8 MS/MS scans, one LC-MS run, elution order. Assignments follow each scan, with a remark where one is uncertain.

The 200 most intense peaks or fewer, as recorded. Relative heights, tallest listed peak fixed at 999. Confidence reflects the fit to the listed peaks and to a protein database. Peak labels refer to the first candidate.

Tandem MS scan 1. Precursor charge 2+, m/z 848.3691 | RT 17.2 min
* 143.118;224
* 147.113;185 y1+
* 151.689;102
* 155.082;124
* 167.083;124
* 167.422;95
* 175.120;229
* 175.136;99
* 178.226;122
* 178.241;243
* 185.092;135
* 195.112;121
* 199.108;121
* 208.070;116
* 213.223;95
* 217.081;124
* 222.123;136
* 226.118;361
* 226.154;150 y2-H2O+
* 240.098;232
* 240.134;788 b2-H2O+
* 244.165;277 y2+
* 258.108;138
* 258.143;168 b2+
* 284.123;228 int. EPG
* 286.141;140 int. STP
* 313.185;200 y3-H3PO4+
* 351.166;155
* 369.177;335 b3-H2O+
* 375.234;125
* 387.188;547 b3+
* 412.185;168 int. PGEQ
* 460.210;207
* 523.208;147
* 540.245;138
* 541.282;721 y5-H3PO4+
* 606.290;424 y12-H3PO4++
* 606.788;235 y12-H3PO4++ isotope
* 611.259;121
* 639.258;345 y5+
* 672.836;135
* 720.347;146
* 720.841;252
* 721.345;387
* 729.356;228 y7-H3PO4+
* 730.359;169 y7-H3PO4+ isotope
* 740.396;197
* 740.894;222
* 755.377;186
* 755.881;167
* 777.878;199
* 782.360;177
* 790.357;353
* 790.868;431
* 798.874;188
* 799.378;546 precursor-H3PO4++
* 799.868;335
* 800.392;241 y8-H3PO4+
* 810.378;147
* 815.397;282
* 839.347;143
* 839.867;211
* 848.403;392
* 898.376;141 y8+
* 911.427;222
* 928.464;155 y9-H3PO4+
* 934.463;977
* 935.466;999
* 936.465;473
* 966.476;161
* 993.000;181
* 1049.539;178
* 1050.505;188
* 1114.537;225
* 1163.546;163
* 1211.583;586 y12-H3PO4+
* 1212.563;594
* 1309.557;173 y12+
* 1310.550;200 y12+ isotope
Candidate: EKEPGEQASTPMS(ph)PK
P(correct): 0.99
Next best: n/a
Neutral mass: 1694.724 Da

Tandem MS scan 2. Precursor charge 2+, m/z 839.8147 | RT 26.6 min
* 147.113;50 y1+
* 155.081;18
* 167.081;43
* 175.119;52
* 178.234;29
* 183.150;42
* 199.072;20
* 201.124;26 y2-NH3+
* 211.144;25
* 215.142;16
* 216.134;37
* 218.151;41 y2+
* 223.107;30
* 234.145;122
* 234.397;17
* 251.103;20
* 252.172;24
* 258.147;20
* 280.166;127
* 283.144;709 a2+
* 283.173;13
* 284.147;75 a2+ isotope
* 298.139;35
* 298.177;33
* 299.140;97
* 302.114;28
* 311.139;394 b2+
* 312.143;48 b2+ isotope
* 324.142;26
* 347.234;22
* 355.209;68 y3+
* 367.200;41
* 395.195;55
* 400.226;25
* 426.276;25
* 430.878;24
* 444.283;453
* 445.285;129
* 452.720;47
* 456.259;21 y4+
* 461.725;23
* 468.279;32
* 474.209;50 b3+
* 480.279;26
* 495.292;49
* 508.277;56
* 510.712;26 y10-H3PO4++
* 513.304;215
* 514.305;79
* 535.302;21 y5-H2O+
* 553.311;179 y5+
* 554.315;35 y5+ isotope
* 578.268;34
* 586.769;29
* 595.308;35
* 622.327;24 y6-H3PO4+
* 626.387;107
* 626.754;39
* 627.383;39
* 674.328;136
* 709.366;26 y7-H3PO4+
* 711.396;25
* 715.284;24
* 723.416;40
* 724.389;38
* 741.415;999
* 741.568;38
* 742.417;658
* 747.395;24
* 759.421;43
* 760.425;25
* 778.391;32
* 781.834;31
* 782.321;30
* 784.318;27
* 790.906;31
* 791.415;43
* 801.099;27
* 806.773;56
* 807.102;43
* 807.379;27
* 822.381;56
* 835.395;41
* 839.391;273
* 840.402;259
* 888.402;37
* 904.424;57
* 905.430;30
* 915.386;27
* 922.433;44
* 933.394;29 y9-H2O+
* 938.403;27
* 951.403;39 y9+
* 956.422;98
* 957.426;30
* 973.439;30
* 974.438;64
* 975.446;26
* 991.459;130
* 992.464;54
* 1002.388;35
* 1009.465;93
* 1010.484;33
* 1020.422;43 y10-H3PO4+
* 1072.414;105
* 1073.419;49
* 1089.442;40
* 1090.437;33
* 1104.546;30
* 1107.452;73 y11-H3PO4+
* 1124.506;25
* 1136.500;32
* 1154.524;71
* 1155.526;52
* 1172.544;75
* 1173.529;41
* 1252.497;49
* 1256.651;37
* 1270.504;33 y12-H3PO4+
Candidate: FYYSS(ph)GSSS(ph)PTHAK
P(correct): 0.70
Next best: FYYSSGS(ph)SS(ph)PTHAK 0.10; FYYSS(ph)GSS(ph)SPTHAK 0.10
Neutral mass: 1677.615 Da

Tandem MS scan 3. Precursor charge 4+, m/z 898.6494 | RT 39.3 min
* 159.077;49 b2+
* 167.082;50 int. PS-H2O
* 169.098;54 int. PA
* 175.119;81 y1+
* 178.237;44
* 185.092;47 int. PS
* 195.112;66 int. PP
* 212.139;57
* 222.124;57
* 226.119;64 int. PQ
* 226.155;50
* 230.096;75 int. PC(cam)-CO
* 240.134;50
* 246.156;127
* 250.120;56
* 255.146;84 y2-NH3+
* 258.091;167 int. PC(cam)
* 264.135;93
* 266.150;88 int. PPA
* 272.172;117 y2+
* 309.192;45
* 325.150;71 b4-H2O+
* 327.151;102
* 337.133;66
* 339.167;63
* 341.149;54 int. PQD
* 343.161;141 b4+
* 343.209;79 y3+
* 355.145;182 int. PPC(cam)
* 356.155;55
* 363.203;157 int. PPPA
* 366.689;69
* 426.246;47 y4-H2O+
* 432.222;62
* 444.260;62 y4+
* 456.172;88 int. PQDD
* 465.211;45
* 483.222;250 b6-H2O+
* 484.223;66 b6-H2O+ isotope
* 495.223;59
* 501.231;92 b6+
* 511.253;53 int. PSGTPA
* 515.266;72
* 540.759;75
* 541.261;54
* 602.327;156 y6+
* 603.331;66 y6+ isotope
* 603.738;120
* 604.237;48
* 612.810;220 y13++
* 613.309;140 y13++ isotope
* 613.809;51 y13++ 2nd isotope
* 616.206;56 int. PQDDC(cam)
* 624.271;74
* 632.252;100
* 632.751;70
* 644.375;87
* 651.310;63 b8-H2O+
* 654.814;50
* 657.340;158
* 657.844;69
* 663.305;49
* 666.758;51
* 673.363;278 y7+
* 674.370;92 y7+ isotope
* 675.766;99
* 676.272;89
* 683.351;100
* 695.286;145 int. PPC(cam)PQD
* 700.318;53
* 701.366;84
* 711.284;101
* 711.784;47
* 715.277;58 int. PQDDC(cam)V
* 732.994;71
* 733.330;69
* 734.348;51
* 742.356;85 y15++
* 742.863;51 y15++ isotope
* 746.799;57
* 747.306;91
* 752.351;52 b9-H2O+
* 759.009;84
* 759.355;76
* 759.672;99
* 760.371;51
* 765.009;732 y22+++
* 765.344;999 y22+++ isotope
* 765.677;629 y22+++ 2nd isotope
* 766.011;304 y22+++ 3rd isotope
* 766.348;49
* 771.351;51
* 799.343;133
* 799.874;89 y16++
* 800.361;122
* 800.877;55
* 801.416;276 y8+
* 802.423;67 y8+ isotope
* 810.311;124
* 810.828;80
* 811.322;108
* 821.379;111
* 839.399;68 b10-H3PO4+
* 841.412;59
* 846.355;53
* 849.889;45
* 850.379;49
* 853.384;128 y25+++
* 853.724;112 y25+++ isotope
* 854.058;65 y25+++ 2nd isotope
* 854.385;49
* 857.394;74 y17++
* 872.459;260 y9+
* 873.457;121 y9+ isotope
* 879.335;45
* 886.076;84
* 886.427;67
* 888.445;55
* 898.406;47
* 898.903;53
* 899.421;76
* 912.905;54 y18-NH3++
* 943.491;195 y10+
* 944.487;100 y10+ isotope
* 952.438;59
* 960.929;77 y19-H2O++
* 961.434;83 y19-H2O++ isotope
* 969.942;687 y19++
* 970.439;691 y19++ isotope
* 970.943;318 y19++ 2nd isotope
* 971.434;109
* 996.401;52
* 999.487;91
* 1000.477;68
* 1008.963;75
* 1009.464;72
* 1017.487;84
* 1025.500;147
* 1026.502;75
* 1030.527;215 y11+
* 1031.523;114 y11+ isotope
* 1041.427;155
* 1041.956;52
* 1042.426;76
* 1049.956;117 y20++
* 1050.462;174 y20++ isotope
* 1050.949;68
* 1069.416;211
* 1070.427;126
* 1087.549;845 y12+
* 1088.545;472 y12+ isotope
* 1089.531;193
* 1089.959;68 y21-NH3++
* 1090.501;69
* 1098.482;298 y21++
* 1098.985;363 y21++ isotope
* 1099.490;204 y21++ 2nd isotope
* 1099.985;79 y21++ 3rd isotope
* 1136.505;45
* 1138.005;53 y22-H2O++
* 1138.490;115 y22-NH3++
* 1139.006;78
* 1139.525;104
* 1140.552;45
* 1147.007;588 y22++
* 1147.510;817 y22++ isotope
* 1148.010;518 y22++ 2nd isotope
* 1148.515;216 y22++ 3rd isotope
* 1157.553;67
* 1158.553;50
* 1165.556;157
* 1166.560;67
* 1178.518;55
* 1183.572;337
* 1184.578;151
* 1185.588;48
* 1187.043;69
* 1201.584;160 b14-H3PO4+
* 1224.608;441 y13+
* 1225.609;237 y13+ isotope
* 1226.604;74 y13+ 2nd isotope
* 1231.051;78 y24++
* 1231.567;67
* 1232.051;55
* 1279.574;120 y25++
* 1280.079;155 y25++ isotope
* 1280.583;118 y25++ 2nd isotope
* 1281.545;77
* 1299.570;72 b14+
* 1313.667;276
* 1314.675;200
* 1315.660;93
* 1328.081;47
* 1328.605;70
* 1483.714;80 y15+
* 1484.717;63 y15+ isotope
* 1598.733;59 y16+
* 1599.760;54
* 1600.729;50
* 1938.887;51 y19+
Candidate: GTPSGTPATS(ph)PPPAPPC(cam)PQDDC(cam)VHGSAAQASATAPR
P(correct): 0.75
Next best: GTPSGTPAT(ph)SPPPAPPC(cam)PQDDC(cam)VHGSAAQASATAPR 0.10; GTPSGT(ph)PATSPPPAPPC(cam)PQDDC(cam)VHGSAAQASATAPR 0.05
Neutral mass: 3590.568 Da

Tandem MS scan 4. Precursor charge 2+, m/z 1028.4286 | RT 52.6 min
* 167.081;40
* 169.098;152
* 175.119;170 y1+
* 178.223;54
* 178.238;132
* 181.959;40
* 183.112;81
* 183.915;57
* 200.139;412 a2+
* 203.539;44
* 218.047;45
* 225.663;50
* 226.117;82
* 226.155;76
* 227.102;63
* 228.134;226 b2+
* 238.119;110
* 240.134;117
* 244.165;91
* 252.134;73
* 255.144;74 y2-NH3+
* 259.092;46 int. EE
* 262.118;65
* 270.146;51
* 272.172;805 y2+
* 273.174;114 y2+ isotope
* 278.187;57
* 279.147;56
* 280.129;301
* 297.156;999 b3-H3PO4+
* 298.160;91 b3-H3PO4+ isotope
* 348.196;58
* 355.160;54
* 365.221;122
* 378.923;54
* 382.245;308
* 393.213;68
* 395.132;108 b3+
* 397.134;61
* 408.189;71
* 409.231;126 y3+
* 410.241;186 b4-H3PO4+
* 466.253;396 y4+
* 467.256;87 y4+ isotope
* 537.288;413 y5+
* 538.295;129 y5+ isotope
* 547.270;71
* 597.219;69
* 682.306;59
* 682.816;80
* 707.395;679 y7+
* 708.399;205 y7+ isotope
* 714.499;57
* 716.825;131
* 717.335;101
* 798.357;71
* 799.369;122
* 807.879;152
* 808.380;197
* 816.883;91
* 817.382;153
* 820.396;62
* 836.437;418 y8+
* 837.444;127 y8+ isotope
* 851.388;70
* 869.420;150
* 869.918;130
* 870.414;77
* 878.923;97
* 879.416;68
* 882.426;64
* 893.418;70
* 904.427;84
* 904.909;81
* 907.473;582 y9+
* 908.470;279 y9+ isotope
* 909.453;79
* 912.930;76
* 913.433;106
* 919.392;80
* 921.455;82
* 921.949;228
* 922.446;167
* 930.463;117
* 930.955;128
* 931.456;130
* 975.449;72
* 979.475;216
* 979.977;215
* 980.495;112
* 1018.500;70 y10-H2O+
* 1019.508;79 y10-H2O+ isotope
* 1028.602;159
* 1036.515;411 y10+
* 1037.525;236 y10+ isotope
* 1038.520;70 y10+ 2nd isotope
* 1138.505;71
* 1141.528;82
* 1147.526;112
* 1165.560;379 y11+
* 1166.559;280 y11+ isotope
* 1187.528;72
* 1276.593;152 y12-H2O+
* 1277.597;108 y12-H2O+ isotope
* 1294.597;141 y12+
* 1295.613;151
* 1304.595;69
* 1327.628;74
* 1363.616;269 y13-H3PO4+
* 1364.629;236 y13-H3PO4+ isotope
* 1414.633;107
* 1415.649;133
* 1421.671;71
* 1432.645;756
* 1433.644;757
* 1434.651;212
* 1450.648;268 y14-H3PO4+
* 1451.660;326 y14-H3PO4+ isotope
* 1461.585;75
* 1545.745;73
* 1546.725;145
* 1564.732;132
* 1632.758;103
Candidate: NIS(ph)LSS(ph)EEEAEGLAGHPR
P(correct): 0.95
Next best: n/a
Neutral mass: 2054.843 Da

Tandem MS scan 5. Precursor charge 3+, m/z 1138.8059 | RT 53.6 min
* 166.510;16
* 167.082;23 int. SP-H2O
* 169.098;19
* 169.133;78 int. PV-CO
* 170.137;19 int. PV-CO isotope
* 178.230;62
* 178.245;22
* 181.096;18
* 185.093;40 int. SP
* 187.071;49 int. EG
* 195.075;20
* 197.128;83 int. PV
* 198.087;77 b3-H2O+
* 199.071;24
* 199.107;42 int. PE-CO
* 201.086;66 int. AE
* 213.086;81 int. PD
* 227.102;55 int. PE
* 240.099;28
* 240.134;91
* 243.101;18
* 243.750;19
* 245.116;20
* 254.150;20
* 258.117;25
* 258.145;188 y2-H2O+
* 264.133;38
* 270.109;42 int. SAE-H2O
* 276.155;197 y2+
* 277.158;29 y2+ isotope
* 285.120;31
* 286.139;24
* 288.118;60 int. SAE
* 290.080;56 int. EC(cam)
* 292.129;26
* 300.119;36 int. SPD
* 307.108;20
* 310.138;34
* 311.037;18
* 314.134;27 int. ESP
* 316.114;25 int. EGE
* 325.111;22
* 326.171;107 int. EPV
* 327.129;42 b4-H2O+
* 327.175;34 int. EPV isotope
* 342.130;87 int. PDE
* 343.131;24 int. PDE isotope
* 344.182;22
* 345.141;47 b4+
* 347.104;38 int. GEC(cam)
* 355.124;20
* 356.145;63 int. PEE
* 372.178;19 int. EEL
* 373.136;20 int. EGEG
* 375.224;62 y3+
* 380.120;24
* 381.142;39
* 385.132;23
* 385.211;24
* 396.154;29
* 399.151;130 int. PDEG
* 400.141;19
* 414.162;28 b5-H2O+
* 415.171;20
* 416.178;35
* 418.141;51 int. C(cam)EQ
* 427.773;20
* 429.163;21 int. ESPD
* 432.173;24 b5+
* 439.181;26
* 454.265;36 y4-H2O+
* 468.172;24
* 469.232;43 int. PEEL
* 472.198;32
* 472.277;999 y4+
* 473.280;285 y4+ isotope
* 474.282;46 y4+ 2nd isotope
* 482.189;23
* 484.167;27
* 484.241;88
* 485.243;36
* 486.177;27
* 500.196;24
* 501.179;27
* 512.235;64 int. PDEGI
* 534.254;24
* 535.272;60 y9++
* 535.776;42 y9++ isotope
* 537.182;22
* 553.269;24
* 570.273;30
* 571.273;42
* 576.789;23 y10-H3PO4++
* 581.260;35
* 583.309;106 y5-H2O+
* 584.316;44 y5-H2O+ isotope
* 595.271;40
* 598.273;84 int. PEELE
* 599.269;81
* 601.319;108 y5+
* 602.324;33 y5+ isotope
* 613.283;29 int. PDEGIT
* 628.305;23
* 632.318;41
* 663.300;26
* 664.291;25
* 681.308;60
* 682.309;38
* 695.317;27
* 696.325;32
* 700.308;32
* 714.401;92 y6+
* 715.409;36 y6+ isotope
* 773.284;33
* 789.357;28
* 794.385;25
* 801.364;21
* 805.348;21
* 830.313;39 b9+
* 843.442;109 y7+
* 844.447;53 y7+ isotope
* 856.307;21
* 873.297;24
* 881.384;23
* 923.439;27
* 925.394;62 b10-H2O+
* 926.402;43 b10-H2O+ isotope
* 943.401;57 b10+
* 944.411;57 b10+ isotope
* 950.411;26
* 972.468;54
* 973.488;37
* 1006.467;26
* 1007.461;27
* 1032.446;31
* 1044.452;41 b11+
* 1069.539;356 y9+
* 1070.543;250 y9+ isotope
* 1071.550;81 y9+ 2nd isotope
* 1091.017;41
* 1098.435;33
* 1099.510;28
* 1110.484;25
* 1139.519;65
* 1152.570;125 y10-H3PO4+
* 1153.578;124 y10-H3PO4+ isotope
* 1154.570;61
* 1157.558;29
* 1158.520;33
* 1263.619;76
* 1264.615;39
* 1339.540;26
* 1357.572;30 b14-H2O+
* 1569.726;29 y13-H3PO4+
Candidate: GSAESPDEGITTTEGEGEC(cam)EQT(ph)PEELEPVEK
P(correct): 0.98
Next best: n/a
Neutral mass: 3413.396 Da

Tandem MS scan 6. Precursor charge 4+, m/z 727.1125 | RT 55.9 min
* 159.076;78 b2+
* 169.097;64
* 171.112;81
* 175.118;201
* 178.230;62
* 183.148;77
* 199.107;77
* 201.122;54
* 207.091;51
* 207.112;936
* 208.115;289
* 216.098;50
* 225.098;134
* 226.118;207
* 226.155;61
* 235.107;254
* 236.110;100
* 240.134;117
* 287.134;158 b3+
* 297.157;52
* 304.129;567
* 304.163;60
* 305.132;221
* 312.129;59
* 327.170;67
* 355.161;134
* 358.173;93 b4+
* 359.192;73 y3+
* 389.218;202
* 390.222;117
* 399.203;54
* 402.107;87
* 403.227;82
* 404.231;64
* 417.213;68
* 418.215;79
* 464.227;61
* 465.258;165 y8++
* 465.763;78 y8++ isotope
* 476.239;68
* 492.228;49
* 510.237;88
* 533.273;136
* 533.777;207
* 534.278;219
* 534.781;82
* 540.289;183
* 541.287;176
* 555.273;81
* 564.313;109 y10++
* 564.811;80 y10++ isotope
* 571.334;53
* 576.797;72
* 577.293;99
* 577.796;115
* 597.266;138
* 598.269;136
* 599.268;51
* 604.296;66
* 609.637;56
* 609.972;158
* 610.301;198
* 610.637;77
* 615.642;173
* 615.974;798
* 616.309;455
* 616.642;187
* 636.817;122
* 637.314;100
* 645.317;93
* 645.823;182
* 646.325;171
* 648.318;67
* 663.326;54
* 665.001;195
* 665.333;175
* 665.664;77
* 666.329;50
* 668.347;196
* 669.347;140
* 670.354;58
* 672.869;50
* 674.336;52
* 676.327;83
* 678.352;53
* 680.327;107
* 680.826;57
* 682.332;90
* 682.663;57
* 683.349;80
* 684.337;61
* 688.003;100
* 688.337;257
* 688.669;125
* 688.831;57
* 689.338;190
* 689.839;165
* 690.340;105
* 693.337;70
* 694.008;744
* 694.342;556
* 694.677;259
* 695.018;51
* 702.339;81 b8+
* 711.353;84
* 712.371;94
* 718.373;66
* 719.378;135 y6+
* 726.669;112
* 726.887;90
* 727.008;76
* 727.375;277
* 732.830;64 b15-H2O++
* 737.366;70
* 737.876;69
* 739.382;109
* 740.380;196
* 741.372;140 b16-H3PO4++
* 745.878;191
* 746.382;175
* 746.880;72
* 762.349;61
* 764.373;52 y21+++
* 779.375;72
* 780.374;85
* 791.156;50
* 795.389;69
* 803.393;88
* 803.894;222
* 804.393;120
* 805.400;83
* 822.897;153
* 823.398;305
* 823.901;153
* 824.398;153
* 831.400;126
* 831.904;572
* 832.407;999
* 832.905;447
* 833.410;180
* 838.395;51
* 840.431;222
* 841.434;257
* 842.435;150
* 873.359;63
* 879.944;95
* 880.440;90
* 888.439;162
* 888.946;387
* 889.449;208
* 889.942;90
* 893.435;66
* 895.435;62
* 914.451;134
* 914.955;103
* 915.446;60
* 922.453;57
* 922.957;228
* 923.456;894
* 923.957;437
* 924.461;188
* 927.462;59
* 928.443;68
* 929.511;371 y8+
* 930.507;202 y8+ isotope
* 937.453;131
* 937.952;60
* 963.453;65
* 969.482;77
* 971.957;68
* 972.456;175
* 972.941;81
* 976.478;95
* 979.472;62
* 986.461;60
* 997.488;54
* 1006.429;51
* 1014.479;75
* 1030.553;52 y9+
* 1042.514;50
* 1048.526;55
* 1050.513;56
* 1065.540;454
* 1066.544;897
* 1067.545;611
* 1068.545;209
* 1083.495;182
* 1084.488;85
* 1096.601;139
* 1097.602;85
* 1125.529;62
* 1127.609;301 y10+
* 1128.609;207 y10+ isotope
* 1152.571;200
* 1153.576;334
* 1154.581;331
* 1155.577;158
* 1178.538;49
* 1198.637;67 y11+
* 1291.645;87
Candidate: TGQAGSLSGS(ph)PKPFSPQAPTPIMTKPDK
P(correct): 0.40
Next best: TGQAGSLSGSPKPFS(ph)PQAPTPIMTKPDK 0.40; TGQAGS(ph)LSGSPKPFSPQAPTPIMTKPDK 0.05
Neutral mass: 2904.421 Da

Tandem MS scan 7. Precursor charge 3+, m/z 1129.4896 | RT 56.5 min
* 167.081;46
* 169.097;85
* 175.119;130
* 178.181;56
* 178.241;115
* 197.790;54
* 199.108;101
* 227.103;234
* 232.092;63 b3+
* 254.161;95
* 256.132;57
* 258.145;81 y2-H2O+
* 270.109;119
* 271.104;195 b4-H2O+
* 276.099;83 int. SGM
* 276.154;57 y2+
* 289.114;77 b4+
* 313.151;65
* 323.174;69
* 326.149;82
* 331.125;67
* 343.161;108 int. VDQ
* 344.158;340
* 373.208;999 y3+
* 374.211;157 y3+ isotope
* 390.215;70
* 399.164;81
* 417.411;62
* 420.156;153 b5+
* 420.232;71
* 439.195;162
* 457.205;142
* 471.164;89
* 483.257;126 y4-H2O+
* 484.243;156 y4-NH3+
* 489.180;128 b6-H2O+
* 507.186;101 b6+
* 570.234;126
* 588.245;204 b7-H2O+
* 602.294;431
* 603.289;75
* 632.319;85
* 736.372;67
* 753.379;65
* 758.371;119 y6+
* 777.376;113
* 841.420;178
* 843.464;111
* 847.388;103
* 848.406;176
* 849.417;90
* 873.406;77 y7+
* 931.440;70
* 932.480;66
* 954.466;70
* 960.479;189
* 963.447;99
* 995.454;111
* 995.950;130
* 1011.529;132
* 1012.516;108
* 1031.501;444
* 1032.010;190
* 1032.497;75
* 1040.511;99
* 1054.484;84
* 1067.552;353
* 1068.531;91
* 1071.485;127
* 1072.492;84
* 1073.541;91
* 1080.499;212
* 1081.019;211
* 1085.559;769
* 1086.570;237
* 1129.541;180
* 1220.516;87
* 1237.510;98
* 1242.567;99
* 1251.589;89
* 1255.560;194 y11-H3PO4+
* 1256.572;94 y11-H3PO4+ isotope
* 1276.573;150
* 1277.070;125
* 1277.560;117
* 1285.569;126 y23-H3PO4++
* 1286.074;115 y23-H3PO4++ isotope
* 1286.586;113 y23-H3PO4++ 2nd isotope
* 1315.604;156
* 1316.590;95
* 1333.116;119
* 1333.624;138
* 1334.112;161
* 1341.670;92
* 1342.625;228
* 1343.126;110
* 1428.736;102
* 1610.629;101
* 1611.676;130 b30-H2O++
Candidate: SGSGMSVISSSSVDQRLPEEPS(ph)SEDEQQPEK
P(correct): 0.45
Next best: SGSGMSVISSSSVDQRLPEEPSS(ph)EDEQQPEK 0.30
Neutral mass: 3385.447 Da

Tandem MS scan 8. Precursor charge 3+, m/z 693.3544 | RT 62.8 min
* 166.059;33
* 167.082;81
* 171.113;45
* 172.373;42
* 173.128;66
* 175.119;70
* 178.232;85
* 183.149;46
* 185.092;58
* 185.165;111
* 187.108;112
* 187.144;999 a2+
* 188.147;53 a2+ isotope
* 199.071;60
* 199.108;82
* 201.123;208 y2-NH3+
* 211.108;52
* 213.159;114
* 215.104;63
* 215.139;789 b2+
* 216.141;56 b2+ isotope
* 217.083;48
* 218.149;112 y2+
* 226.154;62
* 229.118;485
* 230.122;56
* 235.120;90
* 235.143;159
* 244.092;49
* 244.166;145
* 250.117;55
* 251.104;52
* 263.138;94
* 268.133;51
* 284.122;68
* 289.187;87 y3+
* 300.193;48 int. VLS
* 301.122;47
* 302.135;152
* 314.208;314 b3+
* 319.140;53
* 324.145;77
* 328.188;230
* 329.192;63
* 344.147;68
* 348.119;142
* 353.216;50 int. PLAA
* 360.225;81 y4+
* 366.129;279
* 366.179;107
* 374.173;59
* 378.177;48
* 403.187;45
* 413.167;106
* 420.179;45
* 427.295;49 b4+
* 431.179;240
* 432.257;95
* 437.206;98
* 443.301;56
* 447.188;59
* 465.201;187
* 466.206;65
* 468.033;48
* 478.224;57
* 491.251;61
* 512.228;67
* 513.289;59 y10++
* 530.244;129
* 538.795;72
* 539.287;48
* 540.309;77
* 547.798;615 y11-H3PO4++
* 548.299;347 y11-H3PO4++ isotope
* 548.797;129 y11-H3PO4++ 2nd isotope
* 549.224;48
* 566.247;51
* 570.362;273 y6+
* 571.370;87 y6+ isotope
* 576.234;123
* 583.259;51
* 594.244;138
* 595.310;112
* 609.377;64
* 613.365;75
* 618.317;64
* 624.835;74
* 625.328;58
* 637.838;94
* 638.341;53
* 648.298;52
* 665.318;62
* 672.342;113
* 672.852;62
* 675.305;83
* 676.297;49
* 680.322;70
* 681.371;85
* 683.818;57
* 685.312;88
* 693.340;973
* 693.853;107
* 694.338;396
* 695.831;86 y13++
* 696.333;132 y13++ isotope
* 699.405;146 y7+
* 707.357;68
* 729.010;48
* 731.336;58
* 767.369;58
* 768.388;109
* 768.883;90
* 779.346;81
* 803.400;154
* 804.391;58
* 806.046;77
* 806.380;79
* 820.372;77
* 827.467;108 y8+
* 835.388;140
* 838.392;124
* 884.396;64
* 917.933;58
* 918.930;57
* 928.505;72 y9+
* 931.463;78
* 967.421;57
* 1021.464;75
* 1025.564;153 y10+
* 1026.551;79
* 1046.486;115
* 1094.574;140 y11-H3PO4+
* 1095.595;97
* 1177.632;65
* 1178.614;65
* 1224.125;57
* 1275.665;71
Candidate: TLVLSSSPTS(ph)PTQEPLAAAK
P(correct): 0.90
Next best: n/a
Neutral mass: 2077.041 Da

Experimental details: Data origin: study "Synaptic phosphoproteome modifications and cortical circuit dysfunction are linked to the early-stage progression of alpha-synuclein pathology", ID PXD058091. Species: Mus musculus. Experimental condition: strain: C57; material: sensorimotor cortex homogenate; treatment: monomeric alpha-synuclein (control); time: 3 months post-injection; extract: phosphopeptide enrichment (PolyMAC). Proteins were digested with trypsin. Fragment spectra were generated by HCD and measured on Orbitrap Fusion Lumos.